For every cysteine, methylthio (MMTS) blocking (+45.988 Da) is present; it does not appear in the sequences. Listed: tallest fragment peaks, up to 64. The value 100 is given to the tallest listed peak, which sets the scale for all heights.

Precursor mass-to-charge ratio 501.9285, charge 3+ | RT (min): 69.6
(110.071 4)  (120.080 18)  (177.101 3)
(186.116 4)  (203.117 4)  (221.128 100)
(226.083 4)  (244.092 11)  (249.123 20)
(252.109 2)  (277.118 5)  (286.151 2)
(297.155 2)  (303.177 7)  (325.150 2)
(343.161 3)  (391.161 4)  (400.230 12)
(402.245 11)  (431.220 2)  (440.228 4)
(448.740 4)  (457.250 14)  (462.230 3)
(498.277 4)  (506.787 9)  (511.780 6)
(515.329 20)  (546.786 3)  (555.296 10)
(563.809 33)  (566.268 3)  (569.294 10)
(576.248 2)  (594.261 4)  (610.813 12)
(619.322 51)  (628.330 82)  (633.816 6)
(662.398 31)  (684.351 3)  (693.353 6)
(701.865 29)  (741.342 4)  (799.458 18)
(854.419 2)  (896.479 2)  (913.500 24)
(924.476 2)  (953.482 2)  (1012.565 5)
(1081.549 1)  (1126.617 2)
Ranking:
1) TFENVNHFLVQR, probability 99%
Chemical formula: C68H102N20O19; Precursor mass error: +0.4 ppm; Share of listed intensity explained: 87%; Backbone bonds with an ion: 10 of 11; Precursor neutral mass: 1502.764 Da; Residues whose order the peaks leave open: Q11-R12
Labelled peaks: 110.071 imm. H | 120.080 imm. F | 221.128 a2 | 226.083 int. EN-H2O | 244.092 int. EN | 249.123 b2 | 252.109 int. NH | 277.118 int. FE | 286.151 y2-NH3 | 303.177 y2 | 325.150 int. ENV-H2O | 343.161 int. ENV | 391.161 int. FEN | 400.230 y6 2+ | 402.245 y3 | 448.740 y7-NH3 2+ | 457.250 y7 2+ | 498.277 y8-NH3 2+ | 506.787 y8 2+ | 515.329 y4 | 555.296 y9-NH3 2+ | 563.809 y9 2+ | 619.322 y10-H2O 2+ | 628.330 y10 2+ | 662.398 y5 | 693.353 y11-NH3 2+ | 701.865 y11 2+ | 799.458 y6 | 896.479 y7-NH3 | 913.500 y7 | 1012.565 y8 | 1126.617 y9

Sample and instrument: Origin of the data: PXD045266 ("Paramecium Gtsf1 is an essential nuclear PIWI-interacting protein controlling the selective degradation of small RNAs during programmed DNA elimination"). Source species: Paramecium triaurelia. Sample conditions: strain: 51; material: whole cells; time: about 1.5 h before onset of autogamy; extract: anti-FLAG immunoprecipitation. Digest: trypsin. Tandem mass spectra were obtained on LTQ Orbitrap Elite.